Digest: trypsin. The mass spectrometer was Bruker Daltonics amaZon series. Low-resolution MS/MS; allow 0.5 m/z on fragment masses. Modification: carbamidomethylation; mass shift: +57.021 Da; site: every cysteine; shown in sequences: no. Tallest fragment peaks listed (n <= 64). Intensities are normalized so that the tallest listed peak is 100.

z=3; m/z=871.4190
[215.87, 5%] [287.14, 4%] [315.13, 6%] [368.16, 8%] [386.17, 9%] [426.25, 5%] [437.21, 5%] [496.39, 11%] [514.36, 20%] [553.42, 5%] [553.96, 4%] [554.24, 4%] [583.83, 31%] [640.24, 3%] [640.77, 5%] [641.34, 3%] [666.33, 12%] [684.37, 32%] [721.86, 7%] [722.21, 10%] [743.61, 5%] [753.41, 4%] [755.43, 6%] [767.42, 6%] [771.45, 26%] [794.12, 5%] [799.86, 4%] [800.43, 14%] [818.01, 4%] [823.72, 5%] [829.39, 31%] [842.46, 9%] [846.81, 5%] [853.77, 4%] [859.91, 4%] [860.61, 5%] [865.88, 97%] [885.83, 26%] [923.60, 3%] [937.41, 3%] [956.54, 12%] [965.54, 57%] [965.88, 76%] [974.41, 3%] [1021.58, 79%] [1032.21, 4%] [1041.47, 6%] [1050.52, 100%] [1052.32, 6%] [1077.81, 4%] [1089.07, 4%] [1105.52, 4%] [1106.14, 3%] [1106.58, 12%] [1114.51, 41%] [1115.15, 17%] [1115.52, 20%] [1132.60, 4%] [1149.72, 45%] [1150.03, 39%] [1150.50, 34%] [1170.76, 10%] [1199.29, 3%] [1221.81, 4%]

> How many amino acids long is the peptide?
Number of residues: 25.

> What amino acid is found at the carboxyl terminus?
R (arginine).

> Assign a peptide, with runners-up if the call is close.
#1 SGAVAQGLSAINTYIGDNAKEDYVR - secure

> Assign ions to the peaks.
b(4) 315.13, b(5)-H2O 368.16, b(5) 386.17, y(3) 437.21, b(6)-H2O 496.39, b(6) 514.36, y(10)++ 583.83, b(8)-H2O 666.33, b(8) 684.37, y(12)++ 722.21, b(9)-H2O 753.41, b(9) 771.45, y(14)++ 829.39, b(10) 842.46, parent-H2O+++ 865.88, y(15)++ 885.83, y(18)++ 1021.58, y(19)++ 1050.52, y(20)++ 1114.51, y(21)++ 1149.72, b(13) 1170.76, y(22)++ 1199.29

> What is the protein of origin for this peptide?
AprA (aprA, A6YCU7), residues 63 to 87.

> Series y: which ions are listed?
y3, y10, y12, y14, y15, y18, y19, y20, y21 and y22.

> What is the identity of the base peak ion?
m/z 1050.52 = y(19)++; the last 19 residues (GLSAINTYIGDNAKEDYVR), charge 2+.